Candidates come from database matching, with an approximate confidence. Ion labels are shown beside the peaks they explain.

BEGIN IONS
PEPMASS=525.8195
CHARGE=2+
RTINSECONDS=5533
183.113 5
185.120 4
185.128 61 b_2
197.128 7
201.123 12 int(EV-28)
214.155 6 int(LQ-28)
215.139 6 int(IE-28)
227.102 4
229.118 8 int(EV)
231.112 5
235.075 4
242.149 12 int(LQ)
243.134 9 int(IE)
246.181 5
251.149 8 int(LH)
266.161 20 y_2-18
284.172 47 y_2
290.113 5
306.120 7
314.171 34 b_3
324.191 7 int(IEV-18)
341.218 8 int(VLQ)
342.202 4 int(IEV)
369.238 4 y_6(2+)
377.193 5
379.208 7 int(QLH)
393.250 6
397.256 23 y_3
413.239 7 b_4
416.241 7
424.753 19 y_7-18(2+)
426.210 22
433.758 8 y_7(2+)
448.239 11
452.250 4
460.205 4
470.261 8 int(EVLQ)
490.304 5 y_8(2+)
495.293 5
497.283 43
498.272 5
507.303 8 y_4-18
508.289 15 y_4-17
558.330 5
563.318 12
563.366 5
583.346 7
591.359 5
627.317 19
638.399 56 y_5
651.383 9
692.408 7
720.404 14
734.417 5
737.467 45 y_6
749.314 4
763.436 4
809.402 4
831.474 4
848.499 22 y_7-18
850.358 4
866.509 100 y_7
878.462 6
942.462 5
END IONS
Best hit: AIEVLQLHK
Reliability: high
Modified residues: none
Formula: C48H83N13O13
Calculated monoisotopic mass: 1049.6233 Da
Cleavages seen: 6 of 8
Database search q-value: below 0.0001
From protein: ACT domain-containing protein (CT0111, Q8KG57)
Species: Chlorobaculum tepidum
Observed mass: 1049.624 Da
Residues whose order the peaks leave open: L5-Q6, H8-K9

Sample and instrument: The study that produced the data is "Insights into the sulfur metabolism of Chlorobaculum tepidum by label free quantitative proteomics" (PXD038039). The sample was obtained from Chlorobaculum tepidum TLS. Conditions of this sample: material: whole cell lysate; time: 40 hours post incubation. The protein sample was treated with trypsin for digestion. Fragmentation was done with HCD.